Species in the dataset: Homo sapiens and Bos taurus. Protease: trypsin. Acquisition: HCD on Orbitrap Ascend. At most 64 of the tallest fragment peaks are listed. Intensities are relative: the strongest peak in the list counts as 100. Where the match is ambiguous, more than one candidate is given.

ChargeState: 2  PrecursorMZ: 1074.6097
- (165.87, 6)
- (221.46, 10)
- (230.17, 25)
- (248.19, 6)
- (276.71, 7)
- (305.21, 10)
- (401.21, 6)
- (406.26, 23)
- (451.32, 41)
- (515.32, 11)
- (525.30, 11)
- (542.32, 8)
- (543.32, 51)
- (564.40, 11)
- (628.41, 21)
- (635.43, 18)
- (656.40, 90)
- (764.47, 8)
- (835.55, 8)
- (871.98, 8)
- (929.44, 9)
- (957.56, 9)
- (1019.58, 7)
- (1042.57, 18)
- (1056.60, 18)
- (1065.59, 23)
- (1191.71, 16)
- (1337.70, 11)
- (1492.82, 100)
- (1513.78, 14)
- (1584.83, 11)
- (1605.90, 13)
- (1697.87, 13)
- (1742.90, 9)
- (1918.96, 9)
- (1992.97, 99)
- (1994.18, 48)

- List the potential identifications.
  (tmtpro)-THLPGFVEQAEALK(tmtpro), 99%

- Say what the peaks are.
  y1	451.32
y2	564.40
y3	635.43
y4	764.47
y8	1191.71
y11	1492.82
y12	1605.90
y13^2	871.98
b1	406.26
b2	543.32
b3	656.40
b6	957.56
b7	1056.60
b11	1513.78
b12	1584.83
b13	1697.87
b2-H2O	525.30
a2	515.32
a3	628.41
parent-H2O^2	1065.59
intact tag	305.21

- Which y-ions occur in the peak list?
  y1, y2, y3, y4, y8, y11, y12 and y13.

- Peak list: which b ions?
  b1, b2, b3, b6, b7, b11, b12 and b13.

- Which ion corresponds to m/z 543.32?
  m/z 543.32: b2, the first 2 residues (TH), charge 1+.